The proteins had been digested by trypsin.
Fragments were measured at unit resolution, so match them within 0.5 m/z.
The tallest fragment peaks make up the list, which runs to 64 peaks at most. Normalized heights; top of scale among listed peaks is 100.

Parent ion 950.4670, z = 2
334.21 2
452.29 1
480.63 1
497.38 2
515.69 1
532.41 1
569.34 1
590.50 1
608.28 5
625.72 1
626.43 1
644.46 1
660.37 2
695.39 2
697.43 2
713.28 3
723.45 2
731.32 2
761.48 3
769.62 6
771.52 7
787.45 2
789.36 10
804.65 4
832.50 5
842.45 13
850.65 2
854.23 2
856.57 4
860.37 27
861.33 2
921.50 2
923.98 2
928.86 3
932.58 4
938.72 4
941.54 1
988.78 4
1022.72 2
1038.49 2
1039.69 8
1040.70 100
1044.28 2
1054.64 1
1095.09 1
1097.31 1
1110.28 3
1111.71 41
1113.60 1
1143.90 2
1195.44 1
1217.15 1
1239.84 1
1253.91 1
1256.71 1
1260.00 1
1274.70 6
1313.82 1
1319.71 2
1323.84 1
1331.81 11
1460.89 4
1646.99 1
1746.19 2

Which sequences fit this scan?
EYFEGYAPSSPSFALVK[Label:13C(6)15N(2)], 99%

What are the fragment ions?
{"b5-H2O": 608.28, "a6": 761.48, "y7": 769.62, "b6-H2O": 771.52, "b6": 789.36, "y15++": 804.65, "a7": 832.50, "b7-H2O": 842.45, "y8": 856.57, "b7": 860.37, "b7 iso1": 861.33, "y10": 1040.70, "y11": 1111.71, "y12": 1274.70, "y13": 1331.81, "y14": 1460.89}

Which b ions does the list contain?
b6 and b7.